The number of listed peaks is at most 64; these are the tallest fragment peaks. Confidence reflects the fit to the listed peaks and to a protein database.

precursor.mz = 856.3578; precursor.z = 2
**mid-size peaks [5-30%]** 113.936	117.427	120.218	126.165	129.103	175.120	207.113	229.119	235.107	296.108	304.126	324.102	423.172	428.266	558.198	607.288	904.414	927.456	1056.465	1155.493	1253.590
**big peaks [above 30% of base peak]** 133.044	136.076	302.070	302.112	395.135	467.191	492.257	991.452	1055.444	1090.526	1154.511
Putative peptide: SFC[Carbamidomethyl]YVSDM[Oxidation]VDGLM[Oxidation]R
Certainty: firm, 99%
Alternatives: none close
Elemental formula: C71H110N18O25S3
Share of listed intensity explained: 60%
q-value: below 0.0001
Stretches of unproven order: S1-F2, S6-V9, G11-M13
Peak assignments:
- y9, 1055.444
- b3, 395.135
- immonium C(cam), 133.044
- y9-CH4SO, 991.452
- y10, 1154.511
- y4, 492.257
- immonium Y, 136.076
- b4, 558.198
- a2, 207.113
- C[Carbamidomethyl]Y internal, 324.102
- y5, 607.288
- b2, 235.107
- y1, 175.120
- y8-CH4SO, 904.414

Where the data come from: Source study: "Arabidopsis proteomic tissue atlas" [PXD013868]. The sample was prepared from Arabidopsis thaliana. Proteolysis: trypsin. Spectra from Q Exactive HF, fragmentation method HCD.